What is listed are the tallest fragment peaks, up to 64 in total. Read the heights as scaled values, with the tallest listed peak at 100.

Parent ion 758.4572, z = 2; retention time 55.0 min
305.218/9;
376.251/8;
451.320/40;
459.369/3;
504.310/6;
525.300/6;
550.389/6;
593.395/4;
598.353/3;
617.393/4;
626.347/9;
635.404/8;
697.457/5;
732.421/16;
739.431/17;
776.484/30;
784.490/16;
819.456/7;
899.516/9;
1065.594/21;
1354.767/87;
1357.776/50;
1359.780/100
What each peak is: y1 (451.320); y2 (550.389); y3 (697.457); y4 (784.490); y5 (899.516); b1 (376.251); b2 (504.310); b3 (617.393); b4 (732.421); b5 (819.456); b7 (1065.594)
Possible peptides:
1) [TMTpro]-AQLDSFVK[TMTpro] - 0.99
Mods: a TMTpro tag on the N-terminus and a TMTpro tag on K8
Molecular formula: C57[13C]14H116N12[15N]4O19
Calculated monoisotopic mass: 1514.8954 Da
Explained intensity: 30%
Cleavages seen: 7 of 7
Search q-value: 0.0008

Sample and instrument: Organism: Homo sapiens. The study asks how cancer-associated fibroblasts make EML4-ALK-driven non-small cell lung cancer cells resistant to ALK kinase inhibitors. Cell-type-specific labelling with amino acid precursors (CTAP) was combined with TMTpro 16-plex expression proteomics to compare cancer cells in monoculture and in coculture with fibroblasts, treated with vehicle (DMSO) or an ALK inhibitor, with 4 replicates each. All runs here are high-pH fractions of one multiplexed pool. The sample: run type: fraction series; extract: whole proteome (no phospho-enrichment); tmt channels: vehicle (DMSO) or ALK inhibitor (AL1), monoculture or coculture with fibroblasts, 4 replicates each; fraction: 18. Proteins were cut into peptides with trypsin. Spectrometer: Q Exactive.